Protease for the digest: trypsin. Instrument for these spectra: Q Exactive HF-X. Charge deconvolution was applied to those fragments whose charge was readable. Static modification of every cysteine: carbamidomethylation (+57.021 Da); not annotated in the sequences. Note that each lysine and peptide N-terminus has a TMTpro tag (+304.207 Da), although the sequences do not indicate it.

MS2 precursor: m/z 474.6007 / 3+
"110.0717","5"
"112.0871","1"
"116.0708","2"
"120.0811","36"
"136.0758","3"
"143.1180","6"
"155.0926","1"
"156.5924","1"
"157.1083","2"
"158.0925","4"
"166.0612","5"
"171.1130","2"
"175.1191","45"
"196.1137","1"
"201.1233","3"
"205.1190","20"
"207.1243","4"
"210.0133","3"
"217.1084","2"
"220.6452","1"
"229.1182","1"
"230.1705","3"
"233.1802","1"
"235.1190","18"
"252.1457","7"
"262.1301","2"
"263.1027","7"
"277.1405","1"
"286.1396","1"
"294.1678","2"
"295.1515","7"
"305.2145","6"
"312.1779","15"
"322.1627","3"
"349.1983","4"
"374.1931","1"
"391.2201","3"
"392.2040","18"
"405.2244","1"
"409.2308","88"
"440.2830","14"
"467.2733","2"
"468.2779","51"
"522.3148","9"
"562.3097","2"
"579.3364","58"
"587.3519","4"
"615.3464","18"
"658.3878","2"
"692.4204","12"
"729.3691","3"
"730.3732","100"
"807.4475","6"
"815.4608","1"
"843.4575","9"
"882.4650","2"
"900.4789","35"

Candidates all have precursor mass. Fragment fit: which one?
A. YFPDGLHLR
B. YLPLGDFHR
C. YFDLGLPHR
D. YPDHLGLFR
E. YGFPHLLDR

YFDLGLPHR (C).

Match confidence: 0.99
Fragment assignments:
immonium H 110.0717
immonium R-NH3 112.0871
immonium F 120.0811
immonium Y 136.0758
internal-LG-CO 143.1180
y2(2+) 156.5924
y1-H2O 157.1083
y1-NH3 158.0925
internal-LG 171.1130
y1 175.1191
internal-DL-CO 201.1233
y3(2+) 205.1190
internal-PH-CO 207.1243
internal-DL 229.1182
internal-PH 235.1190
internal-FD 263.1027
internal-DLG 286.1396
y2-H2O 294.1678
y2-NH3 295.1515
whole tag 305.2145
y2 312.1779
y3-H2O 391.2201
y3-NH3 392.2040
internal-GLPH 405.2244
y3 409.2308
a1 440.2830
b1 468.2779
y4 522.3148
y5-NH3 562.3097
y5 579.3364
a2 587.3519
b2 615.3464
y6 692.4204
b3 730.3732
y7 807.4475
a4 815.4608
b4 843.4575
b5-H2O 882.4650
b5 900.4789